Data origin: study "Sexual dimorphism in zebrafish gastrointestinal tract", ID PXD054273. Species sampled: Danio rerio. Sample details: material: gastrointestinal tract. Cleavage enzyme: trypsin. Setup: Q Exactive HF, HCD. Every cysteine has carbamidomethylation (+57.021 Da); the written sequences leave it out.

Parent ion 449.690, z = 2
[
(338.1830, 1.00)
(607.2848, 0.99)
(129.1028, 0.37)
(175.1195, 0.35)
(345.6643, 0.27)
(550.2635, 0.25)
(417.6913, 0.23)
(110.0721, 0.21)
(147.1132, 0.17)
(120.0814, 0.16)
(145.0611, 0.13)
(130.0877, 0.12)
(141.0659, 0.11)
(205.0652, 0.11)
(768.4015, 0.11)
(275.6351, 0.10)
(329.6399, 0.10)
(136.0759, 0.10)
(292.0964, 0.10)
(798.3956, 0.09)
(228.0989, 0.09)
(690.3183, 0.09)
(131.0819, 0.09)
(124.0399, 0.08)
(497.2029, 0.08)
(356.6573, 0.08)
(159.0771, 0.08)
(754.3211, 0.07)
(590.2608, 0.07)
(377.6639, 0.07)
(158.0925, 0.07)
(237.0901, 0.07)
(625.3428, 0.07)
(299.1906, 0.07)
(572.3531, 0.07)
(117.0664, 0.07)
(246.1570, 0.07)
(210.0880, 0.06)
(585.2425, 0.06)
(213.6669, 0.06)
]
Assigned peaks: 117.0664 a2, 136.0759 immonium Y, 145.0611 b2, 158.0925 y1-NH3, 175.1195 y1, 205.0652 int. GM(ox), 228.0989 b3-CH4SO, 275.6351 y4 2+, 292.0964 b3, 338.1830 y2, 345.6643 y6-CH4SO 2+, 377.6639 y6 2+, 417.6913 precursor-CH4SO 2+, 497.2029 b6-CH4SO, 550.2635 y4, 590.2608 y5-NH3, 607.2848 y5, 690.3183 y6-CH4SO, 754.3211 y6
Top candidate: SGM(ox)GPDYR - very strong, 99%
Chemical formula: C36H55N11O14S | Explained intensity: 65% | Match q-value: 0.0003 | Observed mass: 897.365 Da | Stretches of unproven order: S1-G2, P5-D6